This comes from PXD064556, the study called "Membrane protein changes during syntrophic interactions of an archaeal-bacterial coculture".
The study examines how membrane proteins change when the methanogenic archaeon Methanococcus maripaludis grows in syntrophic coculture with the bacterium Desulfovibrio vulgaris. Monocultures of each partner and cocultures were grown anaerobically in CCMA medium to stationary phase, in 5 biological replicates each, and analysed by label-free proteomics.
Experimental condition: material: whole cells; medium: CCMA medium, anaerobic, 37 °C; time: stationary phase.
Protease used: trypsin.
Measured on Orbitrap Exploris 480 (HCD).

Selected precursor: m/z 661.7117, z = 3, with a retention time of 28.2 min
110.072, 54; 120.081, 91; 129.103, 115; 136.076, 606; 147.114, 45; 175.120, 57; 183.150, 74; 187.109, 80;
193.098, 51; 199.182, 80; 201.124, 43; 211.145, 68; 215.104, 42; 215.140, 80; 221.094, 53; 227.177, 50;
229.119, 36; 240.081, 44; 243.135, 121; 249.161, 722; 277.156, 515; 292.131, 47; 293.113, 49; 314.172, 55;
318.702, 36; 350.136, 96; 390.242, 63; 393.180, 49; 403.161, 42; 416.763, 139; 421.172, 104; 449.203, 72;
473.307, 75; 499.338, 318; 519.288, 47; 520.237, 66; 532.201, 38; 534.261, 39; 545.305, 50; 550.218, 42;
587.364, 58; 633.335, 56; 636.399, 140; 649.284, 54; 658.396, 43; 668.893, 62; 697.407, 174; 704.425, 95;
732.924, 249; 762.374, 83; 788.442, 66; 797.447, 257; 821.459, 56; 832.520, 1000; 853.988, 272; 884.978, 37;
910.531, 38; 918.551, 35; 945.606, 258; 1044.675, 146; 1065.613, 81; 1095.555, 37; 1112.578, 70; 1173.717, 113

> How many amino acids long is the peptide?
The peptide is 17 residues long.

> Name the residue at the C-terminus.
The residue is lysine (K).

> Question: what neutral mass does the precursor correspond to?
The m/z less the proton mass (1.00728), all multiplied by 3, is 1982.113 Da.

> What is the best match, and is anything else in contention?
YLIEAGYEVLPVHPVRK
Confidence: 0.99

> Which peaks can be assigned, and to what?
110.072,Imm-H
129.103,y1-H2O
136.076,Imm-Y
147.114,y1
183.150,internal LP-CO
193.098,internal GY-CO
199.182,internal LI-CO
201.124,internal EV-CO
211.145,internal LP
215.140,internal IE-CO
221.094,internal GY
227.177,internal LI
229.119,internal EV
243.135,internal IE
249.161,a2
277.156,b2
292.131,internal AGY
293.113,internal YE
314.172,internal IEA
318.702,y5 2+
350.136,internal GYE
390.242,b3
416.763,y7 2+
421.172,internal EAGY
449.203,internal GYEV
473.307,y8 2+
499.338,y4
519.288,b4
587.364,y10 2+
636.399,y5
668.893,y11 2+
697.407,y12 2+
732.924,y13 2+
788.442,y14-H2O 2+
797.447,y14 2+
832.520,y7
853.988,y15 2+
910.531,y16 2+
945.606,y8
1044.675,y9
1173.717,y10

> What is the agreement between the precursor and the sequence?
Theoretical m/z 661.7069; mass error +7.2 ppm.